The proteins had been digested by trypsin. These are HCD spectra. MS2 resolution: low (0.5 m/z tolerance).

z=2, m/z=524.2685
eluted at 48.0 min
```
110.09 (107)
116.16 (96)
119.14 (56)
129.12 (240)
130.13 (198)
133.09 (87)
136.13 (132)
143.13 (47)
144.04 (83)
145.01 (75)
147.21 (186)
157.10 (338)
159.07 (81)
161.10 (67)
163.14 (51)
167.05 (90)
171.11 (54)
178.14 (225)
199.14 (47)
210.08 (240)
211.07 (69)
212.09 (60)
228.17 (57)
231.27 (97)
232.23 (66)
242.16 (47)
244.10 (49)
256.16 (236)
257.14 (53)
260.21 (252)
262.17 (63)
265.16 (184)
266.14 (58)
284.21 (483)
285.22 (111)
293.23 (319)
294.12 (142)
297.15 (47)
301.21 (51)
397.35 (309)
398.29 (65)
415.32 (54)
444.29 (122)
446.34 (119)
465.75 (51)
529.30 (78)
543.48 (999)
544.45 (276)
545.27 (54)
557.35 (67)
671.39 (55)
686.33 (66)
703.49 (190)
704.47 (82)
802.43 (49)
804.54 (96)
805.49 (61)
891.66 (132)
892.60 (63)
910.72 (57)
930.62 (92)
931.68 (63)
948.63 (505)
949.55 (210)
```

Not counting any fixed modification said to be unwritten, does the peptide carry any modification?
Yes - carbamidomethylation on C5.

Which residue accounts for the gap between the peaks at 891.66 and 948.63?
The step is 56.97; glycine (G) has residue mass 57.02 and matches it.

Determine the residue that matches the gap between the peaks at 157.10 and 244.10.
With a residue mass of 87.03, serine (S) matches the gap of 87.00.

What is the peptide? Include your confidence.
VGSTC(cam)PWLK
Estimated confidence: 0.99

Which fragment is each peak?
129.12 [a2+ or y1-H2O+], 147.21 [y1+], 157.10 [b2+], 159.07 [immonium W], 244.10 [b3+], 260.21 [y2+], 446.34 [y3+], 543.48 [y4+], 544.45 [y4+ iso1], 703.49 [y5+], 704.47 [y5+ iso1], 804.54 [y6+], 805.49 [y6+ iso1], 891.66 [y7+], 892.60 [y7+ iso1], 930.62 [y8-H2O+], 948.63 [y8+], 949.55 [y8+ iso1]

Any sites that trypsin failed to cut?
No missed cleavages.